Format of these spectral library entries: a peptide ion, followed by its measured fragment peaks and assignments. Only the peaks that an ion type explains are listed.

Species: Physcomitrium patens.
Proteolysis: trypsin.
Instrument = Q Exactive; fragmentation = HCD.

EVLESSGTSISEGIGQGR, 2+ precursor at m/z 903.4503
102.055|169 = a1; 201.123|494 = a2
229.118|777 = b2; 232.139|181 = y2
243.134|355 = int LE; 324.191|394 = b3-H2O
330.165|147 = int LES; 342.201|353 = b3
417.219|571 = y4; 453.232|175 = b4-H2O
471.246|182 = b4; 587.325|373 = y6
803.402|999 = y8; 916.476|370 = y9
1003.524|676 = y10; 1104.551|244 = y11
1161.574|667 = y12; 1248.616|677 = y13
1335.625|552 = y14; 1464.676|335 = y15
How sure: secure, 99%